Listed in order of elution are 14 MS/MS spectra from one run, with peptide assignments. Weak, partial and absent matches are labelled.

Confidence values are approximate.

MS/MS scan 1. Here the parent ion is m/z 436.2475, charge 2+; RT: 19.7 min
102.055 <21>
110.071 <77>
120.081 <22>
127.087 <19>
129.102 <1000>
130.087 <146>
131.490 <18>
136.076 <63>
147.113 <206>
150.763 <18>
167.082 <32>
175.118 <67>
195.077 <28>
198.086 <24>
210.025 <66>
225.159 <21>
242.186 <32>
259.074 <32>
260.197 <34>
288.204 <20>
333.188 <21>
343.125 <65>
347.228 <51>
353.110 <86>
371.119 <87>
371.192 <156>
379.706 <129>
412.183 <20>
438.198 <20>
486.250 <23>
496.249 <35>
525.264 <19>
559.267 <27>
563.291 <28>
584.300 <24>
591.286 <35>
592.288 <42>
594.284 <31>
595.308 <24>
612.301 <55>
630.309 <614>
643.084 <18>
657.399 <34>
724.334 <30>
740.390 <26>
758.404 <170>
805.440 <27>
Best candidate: LKAN[Ammonia-loss]DSLK (likely)
Ions assigned: 129.102 y1-H2O, 130.087 y1-NH3, 147.113 y1, 225.159 b2-NH3, 242.186 b2, 260.197 y2, 347.228 y3, 371.119 int. AN[Ammonia-loss]DS, 371.192 y7-NH3++, 379.706 y7++, 412.183 int. KAN[Ammonia-loss]D, 525.264 b5, 559.267 y5, 584.300 a6, 594.284 b6-H2O, 612.301 b6, 630.309 y6, 740.390 y7-H2O, 758.404 y7

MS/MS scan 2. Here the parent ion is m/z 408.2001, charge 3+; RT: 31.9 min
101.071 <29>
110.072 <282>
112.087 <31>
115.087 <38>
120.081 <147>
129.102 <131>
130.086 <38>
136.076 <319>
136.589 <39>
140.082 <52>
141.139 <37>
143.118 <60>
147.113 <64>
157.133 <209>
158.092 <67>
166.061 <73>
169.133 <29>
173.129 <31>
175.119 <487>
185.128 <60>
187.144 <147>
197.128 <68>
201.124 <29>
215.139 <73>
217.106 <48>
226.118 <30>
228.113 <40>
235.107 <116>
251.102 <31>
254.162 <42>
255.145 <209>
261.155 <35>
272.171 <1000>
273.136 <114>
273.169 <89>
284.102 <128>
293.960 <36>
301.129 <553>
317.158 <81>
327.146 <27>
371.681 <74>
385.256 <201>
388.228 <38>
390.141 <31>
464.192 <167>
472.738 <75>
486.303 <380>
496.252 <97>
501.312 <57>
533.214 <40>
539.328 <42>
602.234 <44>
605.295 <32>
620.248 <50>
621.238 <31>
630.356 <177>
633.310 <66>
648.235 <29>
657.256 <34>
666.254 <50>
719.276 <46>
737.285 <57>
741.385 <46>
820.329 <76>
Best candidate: YHYSS[Formyl]ATIPR (likely); alternatively YHYS[Formyl]SATIPR (unlikely)
Same sequence; the site is what is uncertain.
Ions assigned (top candidate): 110.072 imm(H), 112.087 imm(R-NH3), 136.076 imm(Y), 136.589 y2++, 158.092 y1-NH3, 175.119 y1, 187.144 int. TI-CO, 197.128 int. TI-H2O, 215.139 int. TI, 251.102 int. YS, 254.162 y2-H2O, 255.145 y2-NH3, 272.171 y2, 273.136 a2, 301.129 b2, 385.256 y3, 464.192 b3, 486.303 y4, 533.214 b4-H2O, 539.328 y5-H2O, 648.235 b5-H2O, 666.254 b5, 719.276 b6-H2O, 737.285 b6, 741.385 y7-H2O, 820.329 b7-H2O

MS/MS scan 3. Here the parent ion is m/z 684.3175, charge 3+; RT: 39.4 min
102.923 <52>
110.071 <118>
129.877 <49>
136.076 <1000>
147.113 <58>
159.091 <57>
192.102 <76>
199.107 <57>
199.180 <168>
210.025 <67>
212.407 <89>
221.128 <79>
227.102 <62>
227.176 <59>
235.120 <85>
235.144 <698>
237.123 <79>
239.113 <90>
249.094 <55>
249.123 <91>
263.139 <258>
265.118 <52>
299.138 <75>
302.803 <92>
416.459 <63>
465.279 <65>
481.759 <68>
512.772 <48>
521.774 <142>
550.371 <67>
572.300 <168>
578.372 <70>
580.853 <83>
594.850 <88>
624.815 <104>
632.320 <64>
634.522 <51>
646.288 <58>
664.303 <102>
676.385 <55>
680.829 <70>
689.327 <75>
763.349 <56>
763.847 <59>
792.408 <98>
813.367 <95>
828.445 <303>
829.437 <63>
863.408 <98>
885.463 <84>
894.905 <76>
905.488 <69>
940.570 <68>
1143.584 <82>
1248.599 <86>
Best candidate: VYYTM[Oxidation]EPEH[Carbamidomethyl]PVGNWQK (unlikely); alternatively VYYTM[Oxidation]EPE[Carbamidomethyl]HPVGNWQK (unlikely)
Same sequence; the site is what is uncertain.
Ions assigned (top candidate): 110.071 imm(H), 136.076 imm(Y), 147.113 y1, 159.091 imm(W), 199.107 int. EP-CO, 227.102 int. EP, 235.144 a2, 237.123 int. YT-CO, 263.139 b2, 265.118 int. YT, 624.815 y10++, 632.320 y5, 680.829 y11-NH3++, 689.327 y11++, 813.367 y13++, 828.445 y7, 894.905 y14++, 1248.599 y10

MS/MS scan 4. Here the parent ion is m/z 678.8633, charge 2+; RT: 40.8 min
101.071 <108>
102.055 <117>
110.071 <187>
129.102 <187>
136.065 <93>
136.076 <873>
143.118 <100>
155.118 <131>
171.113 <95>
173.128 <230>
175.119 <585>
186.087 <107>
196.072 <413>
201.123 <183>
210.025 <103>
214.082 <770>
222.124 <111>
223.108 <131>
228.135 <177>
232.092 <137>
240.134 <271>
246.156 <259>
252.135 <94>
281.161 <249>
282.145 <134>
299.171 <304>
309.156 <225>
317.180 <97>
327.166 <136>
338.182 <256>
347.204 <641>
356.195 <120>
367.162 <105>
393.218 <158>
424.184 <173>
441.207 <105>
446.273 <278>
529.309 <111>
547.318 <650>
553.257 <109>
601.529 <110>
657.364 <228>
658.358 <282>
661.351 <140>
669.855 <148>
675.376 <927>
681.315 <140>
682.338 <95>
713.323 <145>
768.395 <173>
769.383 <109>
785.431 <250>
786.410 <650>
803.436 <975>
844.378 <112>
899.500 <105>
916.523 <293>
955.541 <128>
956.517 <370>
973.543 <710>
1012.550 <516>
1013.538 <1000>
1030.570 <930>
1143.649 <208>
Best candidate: GS[Dehydrated]SLGGLQQTVTAR (possible); alternatively GSS[Dehydrated]LGGLQQTVTAR (possible)
Same sequence; the site is what is uncertain.
Ions assigned (top candidate): 101.071 imm(Q), 143.118 int. LG-CO, 171.113 int. LG, 173.128 int. SL-CO, 175.119 y1, 186.087 a3, 196.072 b3-H2O, 201.123 int. SL, 214.082 b3, 228.135 int. LGG, 246.156 y2, 299.171 a4, 309.156 b4-H2O, 327.166 b4, 347.204 y3, 356.195 int. GGLQ, 393.218 y7-H2O++, 441.207 b6, 446.273 y4, 529.309 y5-H2O, 547.318 y5, 657.364 y6-H2O, 658.358 y6-NH3, 669.855 parent-H2O++, 675.376 y6, 785.431 y7-H2O, 786.410 y7-NH3, 803.436 y7, 899.500 y8-NH3, 916.523 y8, 955.541 y9-H2O, 956.517 y9-NH3, 973.543 y9, 1012.550 y10-H2O, 1013.538 y10-NH3, 1030.570 y10, 1143.649 y11

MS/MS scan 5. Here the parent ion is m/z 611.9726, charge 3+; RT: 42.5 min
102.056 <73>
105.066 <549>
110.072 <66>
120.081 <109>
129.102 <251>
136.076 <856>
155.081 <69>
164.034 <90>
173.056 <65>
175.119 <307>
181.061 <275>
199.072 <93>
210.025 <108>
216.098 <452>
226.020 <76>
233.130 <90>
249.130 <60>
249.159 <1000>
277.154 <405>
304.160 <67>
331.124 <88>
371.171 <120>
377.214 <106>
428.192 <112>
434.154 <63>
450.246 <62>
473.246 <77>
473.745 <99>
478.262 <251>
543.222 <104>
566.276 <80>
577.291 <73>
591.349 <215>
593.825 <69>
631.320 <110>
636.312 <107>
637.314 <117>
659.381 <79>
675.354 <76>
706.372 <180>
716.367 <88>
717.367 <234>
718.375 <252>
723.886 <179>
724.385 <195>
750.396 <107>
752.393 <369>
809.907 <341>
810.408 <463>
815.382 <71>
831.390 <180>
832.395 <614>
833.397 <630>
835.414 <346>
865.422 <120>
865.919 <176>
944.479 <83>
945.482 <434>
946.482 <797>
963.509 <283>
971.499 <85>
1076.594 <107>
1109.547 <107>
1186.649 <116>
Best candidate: no reliable match

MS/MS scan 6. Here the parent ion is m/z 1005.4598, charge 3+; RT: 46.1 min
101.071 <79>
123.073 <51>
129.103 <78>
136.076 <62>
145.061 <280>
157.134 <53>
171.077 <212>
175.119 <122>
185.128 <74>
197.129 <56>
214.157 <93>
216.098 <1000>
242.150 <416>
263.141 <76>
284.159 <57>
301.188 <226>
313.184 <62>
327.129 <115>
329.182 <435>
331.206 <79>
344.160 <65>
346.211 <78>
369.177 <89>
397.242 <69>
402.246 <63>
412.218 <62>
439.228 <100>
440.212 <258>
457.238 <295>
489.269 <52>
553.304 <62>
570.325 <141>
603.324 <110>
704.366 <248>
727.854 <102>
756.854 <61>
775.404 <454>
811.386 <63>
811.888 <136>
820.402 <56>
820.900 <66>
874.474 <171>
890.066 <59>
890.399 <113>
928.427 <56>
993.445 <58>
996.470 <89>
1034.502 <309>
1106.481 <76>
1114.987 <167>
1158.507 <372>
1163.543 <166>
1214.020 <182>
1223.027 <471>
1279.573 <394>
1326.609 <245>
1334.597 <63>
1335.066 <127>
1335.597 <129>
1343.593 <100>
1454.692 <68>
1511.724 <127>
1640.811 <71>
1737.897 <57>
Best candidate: SGALQIESS[Formyl]EETDQGKYEC[Carbamidomethyl]VATNSAGVR (likely); alternatively SGALQIESSEET[Formyl]DQGKYEC[Carbamidomethyl]VATNSAGVR (unlikely)
Same sequence; the site is what is uncertain.
Ions assigned (top candidate): 101.071 imm(Q), 136.076 imm(Y), 145.061 b2, 157.134 int. AL-CO, 175.119 y1, 185.128 int. AL, 214.157 int. LQ-CO, 216.098 b3, 242.150 int. LQ, 301.188 a4, 313.184 int. ALQ, 329.182 b4, 331.206 y3, 402.246 y4, 439.228 b5-H2O, 440.212 b5-NH3, 457.238 b5, 553.304 b6-NH3, 570.325 b6, 603.324 y6, 704.366 y7, 727.854 y13++, 775.404 y8, 811.386 y15-H2O++, 811.888 y15-NH3++, 820.402 y15++, 820.900 y15++ M+1, 874.474 y9, 928.427 y17++, 1034.502 y10, 1106.481 y20-NH3++, 1114.987 y20++, 1158.507 y21++, 1163.543 y11, 1214.020 y22-H2O++, 1223.027 y22++, 1279.573 y23++, 1326.609 y12, 1334.597 y24-H2O++, 1335.066 y24-NH3++, 1343.593 y24++, 1454.692 y13, 1511.724 y14

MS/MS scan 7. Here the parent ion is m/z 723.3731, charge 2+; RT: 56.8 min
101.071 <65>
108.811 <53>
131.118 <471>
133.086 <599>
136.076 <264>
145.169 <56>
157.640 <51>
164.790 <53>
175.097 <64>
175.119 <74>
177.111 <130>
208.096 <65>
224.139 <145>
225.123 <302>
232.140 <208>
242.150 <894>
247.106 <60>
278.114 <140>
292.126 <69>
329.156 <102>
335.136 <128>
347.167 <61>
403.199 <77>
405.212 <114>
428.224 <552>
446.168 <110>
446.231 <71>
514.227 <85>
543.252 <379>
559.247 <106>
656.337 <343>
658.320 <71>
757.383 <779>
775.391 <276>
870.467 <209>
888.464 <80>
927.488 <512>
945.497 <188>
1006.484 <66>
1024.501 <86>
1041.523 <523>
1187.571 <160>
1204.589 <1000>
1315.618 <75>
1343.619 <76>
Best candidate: none found

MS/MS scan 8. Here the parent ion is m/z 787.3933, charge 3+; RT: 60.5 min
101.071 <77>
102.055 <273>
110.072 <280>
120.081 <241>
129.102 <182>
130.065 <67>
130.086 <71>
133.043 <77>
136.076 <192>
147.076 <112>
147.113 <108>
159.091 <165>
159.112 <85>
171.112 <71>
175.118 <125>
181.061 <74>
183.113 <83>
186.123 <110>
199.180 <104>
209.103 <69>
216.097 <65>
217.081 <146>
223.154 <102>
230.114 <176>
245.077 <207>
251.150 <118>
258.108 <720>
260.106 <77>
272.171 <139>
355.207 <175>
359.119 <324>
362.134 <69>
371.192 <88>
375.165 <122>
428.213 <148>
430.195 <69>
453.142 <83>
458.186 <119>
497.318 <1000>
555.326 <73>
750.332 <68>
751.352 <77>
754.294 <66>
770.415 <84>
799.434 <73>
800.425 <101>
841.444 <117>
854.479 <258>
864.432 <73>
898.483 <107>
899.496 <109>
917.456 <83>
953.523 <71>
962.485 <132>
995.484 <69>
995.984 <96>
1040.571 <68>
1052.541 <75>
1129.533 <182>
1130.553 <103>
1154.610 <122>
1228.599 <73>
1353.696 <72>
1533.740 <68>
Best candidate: no confident match

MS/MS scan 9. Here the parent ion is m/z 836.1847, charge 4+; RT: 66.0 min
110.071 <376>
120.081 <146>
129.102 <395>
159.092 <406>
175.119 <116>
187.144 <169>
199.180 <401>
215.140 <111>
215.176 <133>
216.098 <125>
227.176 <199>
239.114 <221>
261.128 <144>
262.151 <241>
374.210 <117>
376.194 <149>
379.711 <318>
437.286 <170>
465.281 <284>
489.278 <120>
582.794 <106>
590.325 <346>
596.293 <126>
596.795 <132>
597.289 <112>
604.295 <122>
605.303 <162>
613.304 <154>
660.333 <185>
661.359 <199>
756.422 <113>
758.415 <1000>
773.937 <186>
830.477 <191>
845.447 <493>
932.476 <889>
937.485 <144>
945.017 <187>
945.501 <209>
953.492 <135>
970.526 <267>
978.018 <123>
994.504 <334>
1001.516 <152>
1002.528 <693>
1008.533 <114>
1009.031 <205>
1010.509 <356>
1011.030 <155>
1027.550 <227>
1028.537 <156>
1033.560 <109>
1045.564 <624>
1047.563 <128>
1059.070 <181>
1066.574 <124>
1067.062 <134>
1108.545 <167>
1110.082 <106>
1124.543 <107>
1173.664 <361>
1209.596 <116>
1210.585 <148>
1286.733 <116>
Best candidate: IITHP[Oxidation]NFNGNTLDNDIM[Oxidation]LIKLSSPATLNSR (possible)
Ions assigned: 110.071 imm(H), 120.081 imm(F), 175.119 y1, 187.144 int. IT-CO, 199.180 a2, 215.140 int. IT, 216.098 int. NT, 227.176 b2, 239.114 int. TH, 261.128 int. IM[Oxidation], 262.151 y2, 374.210 int. IM[Oxidation]L, 376.194 y3, 379.711 y7++, 437.286 a4, 465.281 b4, 489.278 y4, 590.325 y5, 604.295 b11-H2O++, 613.304 b11++, 661.359 y6, 758.415 y7, 773.937 y14++, 830.477 y15++, 845.447 y8, 932.476 y9, 945.017 y17++, 953.492 b8, 970.526 y18-CH4SO++, 1002.528 y18++, 1010.509 b9, 1027.550 y10-H2O, 1028.537 y10-NH3, 1045.564 y10, 1059.070 y19++, 1124.543 b10, 1173.664 y11, 1286.733 y12

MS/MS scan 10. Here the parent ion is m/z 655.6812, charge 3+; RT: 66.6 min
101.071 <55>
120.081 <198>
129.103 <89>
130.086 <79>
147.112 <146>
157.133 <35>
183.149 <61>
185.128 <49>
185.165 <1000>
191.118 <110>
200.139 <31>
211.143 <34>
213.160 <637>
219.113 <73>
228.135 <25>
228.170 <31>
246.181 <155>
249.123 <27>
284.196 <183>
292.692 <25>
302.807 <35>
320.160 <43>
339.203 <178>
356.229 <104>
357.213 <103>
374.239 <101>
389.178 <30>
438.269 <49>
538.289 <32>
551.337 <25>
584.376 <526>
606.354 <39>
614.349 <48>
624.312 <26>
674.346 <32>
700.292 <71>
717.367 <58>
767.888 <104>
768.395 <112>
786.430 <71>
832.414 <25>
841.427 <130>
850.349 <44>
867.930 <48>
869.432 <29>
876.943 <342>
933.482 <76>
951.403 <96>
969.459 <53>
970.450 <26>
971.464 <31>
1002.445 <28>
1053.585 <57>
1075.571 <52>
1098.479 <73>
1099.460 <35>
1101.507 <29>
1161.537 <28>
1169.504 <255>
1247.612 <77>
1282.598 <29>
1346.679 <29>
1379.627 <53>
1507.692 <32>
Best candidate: no reliable match

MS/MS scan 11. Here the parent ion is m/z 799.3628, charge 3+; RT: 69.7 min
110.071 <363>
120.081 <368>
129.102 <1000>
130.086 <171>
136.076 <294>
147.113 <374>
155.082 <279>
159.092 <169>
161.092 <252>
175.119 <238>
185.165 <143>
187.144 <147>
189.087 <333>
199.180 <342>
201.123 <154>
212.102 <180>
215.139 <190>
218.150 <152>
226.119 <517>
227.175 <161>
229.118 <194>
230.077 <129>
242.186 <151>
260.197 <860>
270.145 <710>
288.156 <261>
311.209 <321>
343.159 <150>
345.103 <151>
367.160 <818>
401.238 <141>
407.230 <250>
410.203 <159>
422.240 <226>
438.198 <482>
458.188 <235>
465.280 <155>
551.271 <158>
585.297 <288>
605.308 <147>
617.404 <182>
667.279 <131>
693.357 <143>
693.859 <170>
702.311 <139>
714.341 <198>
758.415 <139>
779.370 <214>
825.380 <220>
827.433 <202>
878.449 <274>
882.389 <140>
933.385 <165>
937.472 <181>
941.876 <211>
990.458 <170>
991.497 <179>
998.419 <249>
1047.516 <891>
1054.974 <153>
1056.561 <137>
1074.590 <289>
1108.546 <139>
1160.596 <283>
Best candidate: TSVLLSWEFPDNYNSPTPYK with a calcium ion in place of two protons (+37.947 Da); the site is not settled (possible)
Ions assigned: 120.081 imm(F), 129.102 y1-H2O, 130.086 y1-NH3, 136.076 imm(Y), 147.113 y1, 159.092 imm(W), 161.092 a2, 189.087 b2, 270.145 b3-H2O, 288.156 b3, 401.238 b4, 407.230 y3, 667.279 y11++, 933.385 y15-NH3++, 941.876 y15++, 998.419 y16++, 1054.974 y17++, 1160.596 b10

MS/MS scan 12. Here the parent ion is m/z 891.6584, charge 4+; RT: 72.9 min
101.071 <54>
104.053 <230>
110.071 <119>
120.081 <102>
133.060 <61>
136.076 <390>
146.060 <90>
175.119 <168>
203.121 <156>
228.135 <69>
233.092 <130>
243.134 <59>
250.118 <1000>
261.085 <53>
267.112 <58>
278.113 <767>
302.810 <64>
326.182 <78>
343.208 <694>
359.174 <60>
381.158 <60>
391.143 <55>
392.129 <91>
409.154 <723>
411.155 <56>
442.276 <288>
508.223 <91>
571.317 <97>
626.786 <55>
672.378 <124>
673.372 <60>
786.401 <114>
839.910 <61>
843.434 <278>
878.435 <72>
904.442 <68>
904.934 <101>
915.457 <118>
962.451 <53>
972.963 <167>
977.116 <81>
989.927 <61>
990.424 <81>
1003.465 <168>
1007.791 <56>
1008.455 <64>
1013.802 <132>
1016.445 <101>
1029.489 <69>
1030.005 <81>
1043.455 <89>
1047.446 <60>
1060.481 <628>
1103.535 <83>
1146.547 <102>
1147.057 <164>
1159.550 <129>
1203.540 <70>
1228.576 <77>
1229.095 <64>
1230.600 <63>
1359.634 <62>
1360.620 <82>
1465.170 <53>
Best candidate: NYMVQTEDQYSFIHEALLEAVGC[Carbamidomethyl]GNTEVPAR with a sodium ion in place of a proton (+21.982 Da); the site is not settled (probable)
Ions assigned: 101.071 imm(Q), 104.053 imm(M), 110.071 imm(H), 120.081 imm(F), 136.076 imm(Y), 175.119 y1, 228.135 int. VQ, 243.134 int. LE, 250.118 a2, 261.085 b2-NH3, 278.113 b2, 326.182 y3-NH3, 343.208 y3, 359.174 int. MVQ, 381.158 a3, 391.143 b3-H2O, 392.129 b3-NH3, 409.154 b3, 442.276 y4, 508.223 b4, 571.317 y5, 672.378 y6, 786.401 y7, 843.434 y8, 904.442 y17++, 972.963 y18++, 989.927 b16++, 990.424 b16++ M+1, 1003.465 y9, 1043.455 y10-NH3, 1060.481 y10, 1146.547 y21++, 1147.057 y21++ M+1, 1159.550 y11, 1230.600 y12, 1359.634 y13

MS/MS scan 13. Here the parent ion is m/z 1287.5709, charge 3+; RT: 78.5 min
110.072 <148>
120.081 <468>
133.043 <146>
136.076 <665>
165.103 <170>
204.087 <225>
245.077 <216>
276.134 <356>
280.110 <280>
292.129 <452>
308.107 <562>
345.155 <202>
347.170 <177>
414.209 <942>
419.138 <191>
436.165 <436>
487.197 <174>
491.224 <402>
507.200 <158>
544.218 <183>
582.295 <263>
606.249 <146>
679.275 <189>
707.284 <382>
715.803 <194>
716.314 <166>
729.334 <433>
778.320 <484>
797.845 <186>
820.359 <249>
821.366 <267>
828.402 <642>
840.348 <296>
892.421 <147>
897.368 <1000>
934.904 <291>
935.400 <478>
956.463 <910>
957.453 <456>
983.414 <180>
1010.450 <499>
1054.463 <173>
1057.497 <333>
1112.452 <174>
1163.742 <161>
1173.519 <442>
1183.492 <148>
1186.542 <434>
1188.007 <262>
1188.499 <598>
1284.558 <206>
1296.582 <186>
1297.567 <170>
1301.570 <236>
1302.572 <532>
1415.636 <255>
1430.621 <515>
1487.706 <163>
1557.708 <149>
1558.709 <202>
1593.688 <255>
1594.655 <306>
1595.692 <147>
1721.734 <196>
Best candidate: [Formyl]-TQRPAM[Oxidation]VQTEDEYQFC[Carbamidomethyl]FQAALEYLGSFDHYAT (probable)
Chemical formula: C171H242N42O57S2; Theoretical neutral mass: 3859.6770 Da; Bonds covered: 22 of 31; Order taken from the database: T1-R3, P4-A5, C16-Q18, S26-F27, H29-T32
Ions assigned: 110.072 imm(H), 120.081 imm(F), 133.043 imm(C(cam)), 136.076 imm(Y), 245.077 int. ED, 276.134 int. QF, 280.110 int. FC[Carbamidomethyl]-CO, 292.129 int. YQ, 308.107 int. FC[Carbamidomethyl], 347.170 int. FQA, 414.209 b3, 436.165 int. QFC[Carbamidomethyl], 491.224 y4, 507.200 int. C[Carbamidomethyl]FQA, 582.295 b5, 606.249 y5, 707.284 b12-NH3++, 715.803 b12++, 729.334 b6, 828.402 b7, 840.348 y7, 897.368 y8, 934.904 b15++, 935.400 b15++ M+1, 956.463 b8, 1010.450 y9, 1057.497 b9, 1173.519 y10, 1186.542 b10, 1188.007 b19++, 1188.499 b19++ M+1, 1284.558 b11-NH3, 1301.570 b11, 1302.572 y11, 1415.636 y12, 1430.621 b12, 1557.708 y14, 1558.709 y14 M+1, 1593.688 b13, 1721.734 b14

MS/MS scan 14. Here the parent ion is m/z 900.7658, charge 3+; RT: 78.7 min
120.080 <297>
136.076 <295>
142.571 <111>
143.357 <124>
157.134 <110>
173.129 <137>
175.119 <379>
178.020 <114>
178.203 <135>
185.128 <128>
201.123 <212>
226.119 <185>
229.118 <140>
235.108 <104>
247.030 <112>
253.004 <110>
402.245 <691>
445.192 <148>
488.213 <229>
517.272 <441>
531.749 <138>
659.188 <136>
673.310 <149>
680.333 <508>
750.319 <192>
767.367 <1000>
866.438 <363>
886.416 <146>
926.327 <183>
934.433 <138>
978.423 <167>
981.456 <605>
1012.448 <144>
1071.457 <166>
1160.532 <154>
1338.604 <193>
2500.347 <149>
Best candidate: IAPGAFDDFLDSLEDLDVSYN[Deamidated]NLR (probable)
Chemical formula: C120H178N28O43; Theoretical neutral mass: 2699.2603 Da; Bonds covered: 10 of 23; Order taken from the database: I1-A2, P3-F9, L10-L13, E14-L16, N22-L23
Ions assigned: 120.080 imm(F), 136.076 imm(Y), 157.134 a2, 173.129 int. SL-CO, 175.119 y1, 185.128 b2, 201.123 int. SL, 226.119 int. APG, 229.118 int. LD, 402.245 y3, 445.192 int. DSLE, 488.213 int. PGAFD, 517.272 y4, 680.333 y5, 767.367 y6, 866.438 y7, 934.433 b9, 981.456 y8, 1338.604 y11

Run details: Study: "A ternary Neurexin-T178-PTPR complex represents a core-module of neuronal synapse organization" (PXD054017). Species in the dataset: Mus musculus and Rattus norvegicus. The sample was digested using trypsin.